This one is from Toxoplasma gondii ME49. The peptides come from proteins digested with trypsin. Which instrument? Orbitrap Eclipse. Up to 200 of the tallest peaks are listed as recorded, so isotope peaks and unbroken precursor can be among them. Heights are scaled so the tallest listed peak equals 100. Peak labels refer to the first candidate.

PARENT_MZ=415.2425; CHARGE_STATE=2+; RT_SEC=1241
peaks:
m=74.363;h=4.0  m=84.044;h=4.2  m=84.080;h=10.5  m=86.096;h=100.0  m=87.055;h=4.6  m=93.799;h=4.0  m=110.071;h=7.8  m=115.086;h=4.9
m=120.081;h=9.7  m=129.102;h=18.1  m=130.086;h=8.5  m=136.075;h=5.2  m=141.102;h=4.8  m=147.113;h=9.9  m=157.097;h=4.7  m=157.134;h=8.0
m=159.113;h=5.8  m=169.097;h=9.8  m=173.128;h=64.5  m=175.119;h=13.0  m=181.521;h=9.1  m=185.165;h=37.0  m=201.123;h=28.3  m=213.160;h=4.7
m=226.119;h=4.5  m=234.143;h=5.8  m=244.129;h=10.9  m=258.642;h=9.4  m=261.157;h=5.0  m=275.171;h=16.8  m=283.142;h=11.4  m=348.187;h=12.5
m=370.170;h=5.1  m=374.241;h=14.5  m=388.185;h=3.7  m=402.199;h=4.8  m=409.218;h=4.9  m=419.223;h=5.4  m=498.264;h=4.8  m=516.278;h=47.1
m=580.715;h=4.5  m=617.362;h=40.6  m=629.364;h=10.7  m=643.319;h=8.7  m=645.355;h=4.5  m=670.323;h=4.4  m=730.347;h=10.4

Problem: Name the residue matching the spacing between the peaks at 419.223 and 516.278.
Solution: Peak-to-peak difference 97.055; matches proline (P), residue mass 97.053.

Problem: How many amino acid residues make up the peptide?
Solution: Residue count: 8.

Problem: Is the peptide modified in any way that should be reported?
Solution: No modification to report.

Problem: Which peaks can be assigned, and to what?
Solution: 86.096 [imm(L/I)], 173.128 [a2], 516.278 [y5], 201.123 [b2], 129.102 [y1-H2O], 348.187 [y3], 283.142 [int(PAN)], 629.364 [y6], 84.080 [imm(K-NH3)], 147.113 [y1], 169.097 [int(PA)], 258.642 [y5++], 130.086 [y1-NH3], 234.143 [y2], 419.223 [y4], 370.170 [int(PANS)], 498.264 [y5-H2O], 141.102 [int(PA-CO)], 402.199 [y4-NH3], 87.055 [imm(N)]

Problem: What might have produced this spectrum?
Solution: SLIPANSK - near certain, 99%